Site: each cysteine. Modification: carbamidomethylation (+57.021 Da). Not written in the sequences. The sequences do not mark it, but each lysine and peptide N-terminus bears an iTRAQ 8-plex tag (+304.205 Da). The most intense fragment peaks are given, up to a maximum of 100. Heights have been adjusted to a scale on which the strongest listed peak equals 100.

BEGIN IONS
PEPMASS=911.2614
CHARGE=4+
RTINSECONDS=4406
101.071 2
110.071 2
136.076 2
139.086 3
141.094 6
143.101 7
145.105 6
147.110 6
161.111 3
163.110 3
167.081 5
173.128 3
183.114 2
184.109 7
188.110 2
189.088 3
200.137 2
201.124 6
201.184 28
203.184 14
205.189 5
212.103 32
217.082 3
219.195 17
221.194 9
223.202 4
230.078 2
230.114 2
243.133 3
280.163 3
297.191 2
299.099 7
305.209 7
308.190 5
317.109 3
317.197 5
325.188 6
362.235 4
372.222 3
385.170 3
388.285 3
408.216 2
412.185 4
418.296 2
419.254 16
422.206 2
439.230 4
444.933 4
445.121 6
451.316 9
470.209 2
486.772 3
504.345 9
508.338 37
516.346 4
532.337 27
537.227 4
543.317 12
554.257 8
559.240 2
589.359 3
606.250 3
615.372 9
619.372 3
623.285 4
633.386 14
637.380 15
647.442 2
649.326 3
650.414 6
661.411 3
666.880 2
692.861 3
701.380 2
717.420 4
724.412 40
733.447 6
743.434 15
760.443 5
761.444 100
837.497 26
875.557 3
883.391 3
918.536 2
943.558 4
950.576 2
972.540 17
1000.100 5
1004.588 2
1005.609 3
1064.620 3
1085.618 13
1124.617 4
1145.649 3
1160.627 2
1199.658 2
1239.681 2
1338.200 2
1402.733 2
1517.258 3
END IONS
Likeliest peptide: GGITQPNINDSLEITKLDSSIISEGK (confident)
Chemical formula: C137[13C]21H269N40[15N]3O53 | Theoretical neutral mass: 3641.0291 Da | Mass error: -3.5 ppm | Matched intensity: 66% | Observed mass: 3641.016 Da
Matched peaks: 451.316 -> y1; 508.338 -> y2; 637.380 -> y3; 724.412 -> y4; 837.497 -> y5; 950.576 -> y6; 1239.681 -> y9; 943.558 -> y12^2; 1000.100 -> y13^2; 1064.620 -> y14^2; 362.235 -> b1; 419.254 -> b2; 532.337 -> b3; 633.386 -> b4; 761.444 -> b5; 972.540 -> b7; 1085.618 -> b8; 1199.658 -> b9; 1145.649 -> b16^2; 619.372 -> y3-18; 615.372 -> b4-18; 743.434 -> b5-18; 1338.200 -> b20-17^2; 504.345 -> a3; 733.447 -> a5; 173.128 -> internal-SL-28; 183.114 -> internal-SL-18; 184.109 -> internal-PN-28; 189.088 -> internal-SE-28; 201.124 -> internal-SL; 212.103 -> internal-PN; 217.082 -> internal-SE; 230.078 -> internal-ND; 230.114 -> internal-TQ; 243.133 -> internal-LE; 299.099 -> internal-NDS-18; 317.109 -> internal-NDS; 325.188 -> internal-PNI; 439.230 -> internal-PNIN; 554.257 -> internal-PNIND; 647.442 -> internal-ITK; 661.411 -> internal-KLD; 101.071 -> imm(Q); 305.209 -> whole tag

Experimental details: The sample was sourced from Rattus rattus. The sample: material: INS-1E insulinoma cells; strain: INS-1E. The digestion used trypsin. Spectra were acquired by HCD fragmentation; the instrument was LTQ Orbitrap Velos.